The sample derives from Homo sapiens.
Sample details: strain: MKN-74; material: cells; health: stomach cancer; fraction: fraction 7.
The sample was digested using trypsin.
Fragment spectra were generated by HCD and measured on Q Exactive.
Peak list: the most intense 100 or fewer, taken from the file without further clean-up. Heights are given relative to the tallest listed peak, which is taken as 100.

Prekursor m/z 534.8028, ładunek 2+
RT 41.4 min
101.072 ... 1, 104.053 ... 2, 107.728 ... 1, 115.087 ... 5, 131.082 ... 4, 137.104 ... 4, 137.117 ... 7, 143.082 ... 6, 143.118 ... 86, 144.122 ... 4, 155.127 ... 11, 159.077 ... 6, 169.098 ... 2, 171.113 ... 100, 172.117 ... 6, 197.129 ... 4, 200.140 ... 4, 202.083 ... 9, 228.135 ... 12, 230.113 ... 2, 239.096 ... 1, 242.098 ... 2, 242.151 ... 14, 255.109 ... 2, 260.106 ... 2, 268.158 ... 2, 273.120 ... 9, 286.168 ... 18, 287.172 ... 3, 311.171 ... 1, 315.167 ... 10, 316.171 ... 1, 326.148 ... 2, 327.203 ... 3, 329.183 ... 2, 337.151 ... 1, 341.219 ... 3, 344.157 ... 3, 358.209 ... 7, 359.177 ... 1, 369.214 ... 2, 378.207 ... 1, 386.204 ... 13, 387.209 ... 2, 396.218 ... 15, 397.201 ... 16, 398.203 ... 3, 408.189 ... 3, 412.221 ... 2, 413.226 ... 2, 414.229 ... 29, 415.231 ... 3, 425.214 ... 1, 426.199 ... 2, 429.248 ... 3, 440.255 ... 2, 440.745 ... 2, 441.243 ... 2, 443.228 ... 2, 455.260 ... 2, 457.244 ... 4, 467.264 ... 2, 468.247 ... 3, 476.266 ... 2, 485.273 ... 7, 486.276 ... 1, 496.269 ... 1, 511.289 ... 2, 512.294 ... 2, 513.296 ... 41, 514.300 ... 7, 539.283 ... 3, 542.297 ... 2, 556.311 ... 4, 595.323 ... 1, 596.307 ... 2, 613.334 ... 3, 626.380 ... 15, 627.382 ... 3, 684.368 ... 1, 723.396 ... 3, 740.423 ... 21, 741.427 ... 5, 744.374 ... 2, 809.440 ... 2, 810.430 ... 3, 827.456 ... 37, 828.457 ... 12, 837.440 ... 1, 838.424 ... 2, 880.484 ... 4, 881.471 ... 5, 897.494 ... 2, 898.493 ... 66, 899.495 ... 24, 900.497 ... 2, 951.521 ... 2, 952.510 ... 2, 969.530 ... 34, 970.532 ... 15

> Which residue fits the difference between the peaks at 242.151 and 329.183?
The distance between the peaks is 87.032, which fits the residue mass of serine (S), 87.032.

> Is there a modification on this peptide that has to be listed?
Yes, specifically a heavy SILAC label on K10.

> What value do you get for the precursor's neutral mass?
It is 1067.591 Da, since (m/z − 1.00728) × 2 gives that value.

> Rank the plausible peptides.
VAASNIVQMK[Label:13C(6)15N(2)]
How sure: 99%
Runners-up: n/a

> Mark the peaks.
y1 +K[Label:13C(6)15N(2)] at 155.127, y2 +M at 286.168, y3 +Q at 414.229, y4 +V at 513.296, y5 +I at 626.380, y6 +N at 740.423, y7 +S at 827.456, y8 +A at 898.493, y9 +A at 969.530, y9++ at 485.273, b2 +VA at 171.113, b3 +A at 242.151, b4 +S at 329.183, b5 +N at 443.228, b6 +I at 556.311, y1-H2O at 137.117, y2-H2O at 268.158, y3-H2O at 396.218, y3-NH3 at 397.201, y4-NH3 at 496.269, y6-NH3 at 723.396, y7-H2O at 809.440, y7-NH3 at 810.430, y8-H2O at 880.484, y8-NH3 at 881.471, y8-H2O++ at 440.745, y9-H2O at 951.521, y9-NH3 at 952.510, y9-H2O++ at 476.266, b4-H2O at 311.171, b5-H2O at 425.214, b5-NH3 at 426.199, b6-NH3 at 539.283, a2 at 143.118, a5 at 415.231, internal-AA-CO at 115.087, internal-AS-CO at 131.082, internal-AA at 143.082, internal-AS at 159.077, internal-NI-CO at 200.140, internal-SN at 202.083, internal-NI at 228.135, internal-AAS at 230.113, internal-ASN-H2O at 255.109, internal-QM at 260.106, internal-ASN at 273.120, internal-SNI at 315.167, internal-NIV at 327.203, internal-IVQ at 341.219, internal-AASN at 344.157, internal-VQM at 359.177, internal-ASNI at 386.204, internal-NIVQ at 455.260, Q immonium at 101.072, M immonium at 104.053, a2 isotope at 144.122, b2 isotope at 172.117, y2 isotope at 287.172, internal-SNI isotope at 316.171, internal-ASNI isotope at 387.209, y3-NH3 isotope at 398.203, y8-H2O++ isotope at 441.243, y4 isotope at 514.300, y5 isotope at 627.382, y6 isotope at 741.427, y7 isotope at 828.457, y8 isotope at 899.495, y8 2nd isotope at 900.497, y9 isotope at 970.532